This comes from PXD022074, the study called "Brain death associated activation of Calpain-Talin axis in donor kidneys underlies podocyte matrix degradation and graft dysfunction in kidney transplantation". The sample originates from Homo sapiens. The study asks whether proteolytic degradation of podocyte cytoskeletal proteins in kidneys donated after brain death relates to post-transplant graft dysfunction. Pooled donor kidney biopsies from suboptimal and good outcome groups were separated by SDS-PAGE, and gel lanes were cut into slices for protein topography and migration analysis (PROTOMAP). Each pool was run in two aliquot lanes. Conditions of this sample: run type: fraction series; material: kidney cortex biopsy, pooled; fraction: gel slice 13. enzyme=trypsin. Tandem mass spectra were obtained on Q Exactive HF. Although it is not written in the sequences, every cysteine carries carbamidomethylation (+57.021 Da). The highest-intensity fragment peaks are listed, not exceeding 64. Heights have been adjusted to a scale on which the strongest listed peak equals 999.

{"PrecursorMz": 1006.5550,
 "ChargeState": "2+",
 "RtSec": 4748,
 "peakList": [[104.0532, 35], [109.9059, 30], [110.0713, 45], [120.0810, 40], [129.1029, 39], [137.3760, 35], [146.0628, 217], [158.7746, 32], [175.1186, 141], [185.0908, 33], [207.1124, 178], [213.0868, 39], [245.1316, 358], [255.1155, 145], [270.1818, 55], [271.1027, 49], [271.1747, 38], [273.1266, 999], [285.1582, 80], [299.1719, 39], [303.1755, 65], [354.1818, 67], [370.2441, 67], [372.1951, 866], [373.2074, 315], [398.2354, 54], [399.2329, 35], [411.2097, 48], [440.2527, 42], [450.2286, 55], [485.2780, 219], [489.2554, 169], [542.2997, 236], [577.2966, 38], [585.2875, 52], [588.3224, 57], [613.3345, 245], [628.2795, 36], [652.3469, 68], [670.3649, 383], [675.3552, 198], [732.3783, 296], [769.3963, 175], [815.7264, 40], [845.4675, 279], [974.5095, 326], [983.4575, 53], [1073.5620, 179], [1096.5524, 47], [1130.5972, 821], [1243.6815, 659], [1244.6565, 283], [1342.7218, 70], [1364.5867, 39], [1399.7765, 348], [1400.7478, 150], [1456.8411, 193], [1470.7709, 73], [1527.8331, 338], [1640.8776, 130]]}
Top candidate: (+26)-M(ox)VVIGAGVIGVELGSVWQR
Confidence: probable
Calculated mass: 2011.0925 Da | Precursor error: +1.5 ppm | Intensity explained: 75% | Bonds covered: 17 of 18 | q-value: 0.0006 | Source protein: Dihydrolipoyl dehydrogenase, mitochondrial (DLD, P09622) | Protein's organism: Homo sapiens | Observed mass: 2011.095 Da
Assignments:
175.1186	y1
303.1755	y2
489.2554	y3
588.3224	y4
675.3552	y5
732.3783	y6
845.4675	y7
974.5095	y8
1073.5620	y9
1130.5972	y10
1243.6815	y11
1342.7218	y12
1399.7765	y13
1527.8331	y15
273.1266	b2
372.1951	b3
485.2780	b4
542.2997	b5
613.3345	b6
670.3649	b7
255.1155	b2-H2O
354.1818	b3-H2O
652.3469	b7-H2O
146.0628	a1
245.1316	a2
270.1818	internal-VIG
299.1719	internal-IGAG
104.0532	immonium M